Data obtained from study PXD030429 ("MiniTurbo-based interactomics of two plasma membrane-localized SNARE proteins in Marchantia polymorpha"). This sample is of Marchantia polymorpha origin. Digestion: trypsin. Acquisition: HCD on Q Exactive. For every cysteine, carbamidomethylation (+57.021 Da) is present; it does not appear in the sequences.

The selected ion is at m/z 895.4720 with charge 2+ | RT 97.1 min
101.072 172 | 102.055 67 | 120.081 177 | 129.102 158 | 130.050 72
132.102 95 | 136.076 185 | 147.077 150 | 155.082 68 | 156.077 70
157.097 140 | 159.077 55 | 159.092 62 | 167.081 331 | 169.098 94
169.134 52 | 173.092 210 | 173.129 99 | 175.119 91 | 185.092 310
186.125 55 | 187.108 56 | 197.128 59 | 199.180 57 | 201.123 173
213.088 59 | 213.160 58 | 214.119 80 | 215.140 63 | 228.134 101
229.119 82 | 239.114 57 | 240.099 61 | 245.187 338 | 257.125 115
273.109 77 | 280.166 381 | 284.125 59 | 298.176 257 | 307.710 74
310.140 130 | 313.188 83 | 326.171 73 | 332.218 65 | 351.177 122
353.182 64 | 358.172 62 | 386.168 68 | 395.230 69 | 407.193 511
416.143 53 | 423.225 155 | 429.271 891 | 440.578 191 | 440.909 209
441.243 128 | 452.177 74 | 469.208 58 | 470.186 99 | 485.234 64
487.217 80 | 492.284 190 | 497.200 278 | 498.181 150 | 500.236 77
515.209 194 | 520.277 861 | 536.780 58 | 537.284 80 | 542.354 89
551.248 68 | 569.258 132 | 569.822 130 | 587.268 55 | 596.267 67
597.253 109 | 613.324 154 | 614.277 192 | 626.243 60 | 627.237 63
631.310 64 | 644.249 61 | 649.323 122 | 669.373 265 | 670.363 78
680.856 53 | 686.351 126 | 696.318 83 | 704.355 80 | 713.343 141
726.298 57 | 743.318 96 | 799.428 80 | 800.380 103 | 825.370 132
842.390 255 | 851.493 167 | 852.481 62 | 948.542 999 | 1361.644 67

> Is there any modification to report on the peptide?
The answer is no.

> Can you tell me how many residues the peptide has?
Residues: 17.

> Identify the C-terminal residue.
Leucine or isoleucine, written L/I.

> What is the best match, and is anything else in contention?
{"EGDNVVVEPPPDIPSLL": "90%"}

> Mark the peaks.
132.102 is y1, 245.187 is y2, 332.218 is y3, 429.271 is y4, 542.354 is y5, 851.493 is y8, 948.542 is y9, 416.143 is b4, 515.209 is b5, 614.277 is b6, 713.343 is b7, 842.390 is b8, 1361.644 is b13, 497.200 is b5-18, 498.181 is b5-17, 596.267 is b6-18, 597.253 is b6-17, 696.318 is b7-17, 825.370 is b8-17, 102.055 is a1, 159.077 is a2, 487.217 is a5, 280.166 is int IPS-18, 298.176 is int IPS, 310.140 is int PPD, 313.188 is int NVV, 326.171 is int VEP, 386.168 is int GDNV, 407.193 is int PPPD, 423.225 is int VEPP, 520.277 is int PPPDI

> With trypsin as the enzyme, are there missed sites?
None present.

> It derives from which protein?
PCI domain-containing protein (AXG93_900s1060, A0A176W226), residues 344 to 360 (not unique: other genes encoding it, 1).